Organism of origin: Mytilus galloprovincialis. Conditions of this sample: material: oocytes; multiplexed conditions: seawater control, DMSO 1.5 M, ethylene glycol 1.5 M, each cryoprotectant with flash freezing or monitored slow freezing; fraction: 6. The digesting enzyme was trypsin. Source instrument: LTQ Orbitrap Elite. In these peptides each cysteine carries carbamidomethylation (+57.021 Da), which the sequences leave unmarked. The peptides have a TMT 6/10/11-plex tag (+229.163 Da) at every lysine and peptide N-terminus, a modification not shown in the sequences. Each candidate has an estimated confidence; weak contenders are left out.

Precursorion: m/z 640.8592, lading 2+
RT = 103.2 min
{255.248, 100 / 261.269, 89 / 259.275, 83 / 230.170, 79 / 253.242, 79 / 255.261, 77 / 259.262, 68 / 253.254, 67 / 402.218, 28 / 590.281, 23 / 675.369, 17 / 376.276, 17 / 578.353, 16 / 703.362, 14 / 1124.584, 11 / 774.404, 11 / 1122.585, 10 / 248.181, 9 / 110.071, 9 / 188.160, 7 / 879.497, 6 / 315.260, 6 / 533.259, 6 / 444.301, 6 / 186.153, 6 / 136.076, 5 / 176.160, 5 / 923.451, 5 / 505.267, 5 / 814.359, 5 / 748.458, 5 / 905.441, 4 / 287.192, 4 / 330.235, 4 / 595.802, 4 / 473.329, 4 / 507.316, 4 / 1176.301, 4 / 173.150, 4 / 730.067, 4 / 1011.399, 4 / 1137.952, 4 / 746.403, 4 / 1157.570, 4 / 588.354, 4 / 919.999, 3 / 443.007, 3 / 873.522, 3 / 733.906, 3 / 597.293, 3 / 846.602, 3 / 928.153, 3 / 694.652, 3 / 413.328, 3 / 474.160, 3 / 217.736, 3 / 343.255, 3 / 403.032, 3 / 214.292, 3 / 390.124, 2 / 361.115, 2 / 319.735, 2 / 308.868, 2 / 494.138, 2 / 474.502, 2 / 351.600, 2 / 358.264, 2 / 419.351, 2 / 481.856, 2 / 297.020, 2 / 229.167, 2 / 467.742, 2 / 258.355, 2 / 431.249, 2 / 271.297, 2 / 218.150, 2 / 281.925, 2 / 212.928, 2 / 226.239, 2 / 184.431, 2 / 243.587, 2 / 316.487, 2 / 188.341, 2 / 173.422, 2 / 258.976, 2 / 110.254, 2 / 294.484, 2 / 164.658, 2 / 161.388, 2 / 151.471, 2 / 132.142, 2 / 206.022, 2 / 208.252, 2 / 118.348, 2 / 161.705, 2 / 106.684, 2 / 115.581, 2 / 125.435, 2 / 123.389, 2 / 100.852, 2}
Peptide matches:
1) GDMGLAMK (probable)
Chemical formula: C49[13C]8H99N11[15N]2O15S2; Precursor error: +0.3 ppm; Matched intensity: 23%; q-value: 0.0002; Protein's organism: Mytilus galloprovincialis
Assigned peaks: 376.276 y1 +K, 507.316 y2 +M, 578.353 y3 +A, 748.458 y5 +GL, 879.497 y6 +M, 287.192 b1 +G, 402.218 b2 +D, 533.259 b3 +M, 590.281 b4 +G, 703.362 b5 +L, 774.404 b6 +A, 905.441 b7 +M, 358.264 y1-H2O, 505.267 a3, 675.369 a5, 746.403 a6, 230.170 cleaved tag